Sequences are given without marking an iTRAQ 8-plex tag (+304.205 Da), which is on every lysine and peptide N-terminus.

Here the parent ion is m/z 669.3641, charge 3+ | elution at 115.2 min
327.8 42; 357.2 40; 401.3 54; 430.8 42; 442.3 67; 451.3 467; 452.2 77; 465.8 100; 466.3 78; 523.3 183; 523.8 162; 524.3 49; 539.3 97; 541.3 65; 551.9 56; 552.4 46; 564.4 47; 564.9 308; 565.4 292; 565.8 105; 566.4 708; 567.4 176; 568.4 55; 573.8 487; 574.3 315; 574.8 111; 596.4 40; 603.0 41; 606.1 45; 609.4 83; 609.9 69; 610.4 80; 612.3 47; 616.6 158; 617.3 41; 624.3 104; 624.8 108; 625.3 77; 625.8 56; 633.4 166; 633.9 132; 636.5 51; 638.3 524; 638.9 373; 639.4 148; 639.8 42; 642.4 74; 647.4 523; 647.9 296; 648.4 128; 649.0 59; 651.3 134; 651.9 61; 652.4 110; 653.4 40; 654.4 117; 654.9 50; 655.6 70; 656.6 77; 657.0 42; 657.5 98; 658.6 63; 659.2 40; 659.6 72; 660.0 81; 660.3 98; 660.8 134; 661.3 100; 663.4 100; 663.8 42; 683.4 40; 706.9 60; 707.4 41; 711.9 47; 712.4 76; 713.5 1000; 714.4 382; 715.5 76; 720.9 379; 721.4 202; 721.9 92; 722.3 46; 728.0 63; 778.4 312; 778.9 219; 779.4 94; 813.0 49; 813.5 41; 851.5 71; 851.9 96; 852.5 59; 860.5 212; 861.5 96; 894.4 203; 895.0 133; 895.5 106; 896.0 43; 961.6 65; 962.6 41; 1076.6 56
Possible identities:
1. HVLFEDTFFDK 99%
Molecular formula: C81[13C]14H140N20[15N]2O25; Calculated monoisotopic mass: 2005.0770 Da; Error: -3.3 ppm; Bond coverage: 9 of 10; Protein: Synaptic vesicle glycoprotein 2B (Sv2b, Q8BG39); Organism: Mus musculus; Order taken from the database: F4-E5
Fragment annotation:
442.3	b(1)
451.3	y(1)
452.2	y(1) isotope
465.8	b(5)(2+)
523.3	b(6)(2+) or b(2)-H2O
539.3	y(6)(2+)
541.3	b(2)
564.9	b(7)-H2O(2+)
566.4	y(2)
567.4	y(2) isotope
573.8	b(7)(2+)
638.3	b(8)-H2O(2+)
647.4	b(8)(2+)
654.4	b(3)
713.5	y(3)
714.4	y(3) isotope
720.9	b(9)(2+)
778.4	b(10)(2+)
860.5	y(4)
861.5	y(4) isotope
961.6	y(5)
962.6	y(5) isotope
1076.6	y(6)

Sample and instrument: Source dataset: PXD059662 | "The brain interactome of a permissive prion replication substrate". Taxon: Mus musculus. Experimental condition: material: brain; treatment: in vivo formaldehyde crosslinking (transcardiac perfusion); extract: anti-PrP immunoprecipitation eluate (HuM-D18 Fab), tryptic peptides. Protein digestion was performed with trypsin. Spectra from Orbitrap Fusion, fragmentation method CID. Expect fragment mass errors of up to 0.5 m/z.